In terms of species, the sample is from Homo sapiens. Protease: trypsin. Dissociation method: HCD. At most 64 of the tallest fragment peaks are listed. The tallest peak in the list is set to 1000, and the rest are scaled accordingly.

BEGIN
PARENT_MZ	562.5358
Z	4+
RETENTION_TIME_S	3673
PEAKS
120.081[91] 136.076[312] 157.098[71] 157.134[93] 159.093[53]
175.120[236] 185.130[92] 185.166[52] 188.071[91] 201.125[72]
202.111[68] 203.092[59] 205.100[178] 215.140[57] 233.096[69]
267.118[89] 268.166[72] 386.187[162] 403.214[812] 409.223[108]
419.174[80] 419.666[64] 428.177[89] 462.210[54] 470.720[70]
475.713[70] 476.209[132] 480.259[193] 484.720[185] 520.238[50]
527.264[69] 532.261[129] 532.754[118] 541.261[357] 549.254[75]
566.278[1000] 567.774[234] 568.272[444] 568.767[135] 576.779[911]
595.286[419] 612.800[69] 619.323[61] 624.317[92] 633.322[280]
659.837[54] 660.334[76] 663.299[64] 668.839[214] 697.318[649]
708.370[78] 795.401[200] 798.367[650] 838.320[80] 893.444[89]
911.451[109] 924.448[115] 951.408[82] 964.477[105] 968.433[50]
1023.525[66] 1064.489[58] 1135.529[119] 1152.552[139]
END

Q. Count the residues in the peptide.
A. Its length is 19 residues.

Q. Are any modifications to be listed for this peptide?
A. Yes, as follows: oxidation on M5.

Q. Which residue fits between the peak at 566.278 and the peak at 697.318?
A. Gap: 131.040 | Match: methionine (M) | Residue mass: 131.040

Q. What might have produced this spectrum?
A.
- QNEQM(+15.99)HALLAIALTMYPMR, 0.99

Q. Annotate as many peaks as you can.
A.
ion	m/z
Imm-Y	136.076
internal-AL-CO	157.134
y1	175.120
internal-AL	185.130
y3++	202.111
internal-TM-CO	205.100
internal-LT	215.140
internal-TM	233.096
y3-NH3	386.187
y3	403.214
b7-H2O++	419.174
b7-NH3++	419.666
b7++	428.177
b8-H2O++	475.713
b8-NH3++	476.209
b8++	484.720
b9-H2O++	532.261
b9++	541.261
y4-NH3	549.254
y4	566.278
b10-H2O++	567.774
b10-NH3++	568.272
b10++	576.779
b11-H2O++	624.317
b11++	633.322
b12-H2O++	659.837
b12-NH3++	660.334
b12++	668.839
y5	697.318
y6	798.367
b7-NH3	838.320
y7-H2O	893.444
y7	911.451
b8-NH3	951.408
y8-H2O	964.477
b8	968.433
b9-NH3	1064.489
b10-NH3	1135.529
b10	1152.552

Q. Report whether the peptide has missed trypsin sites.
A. None were missed.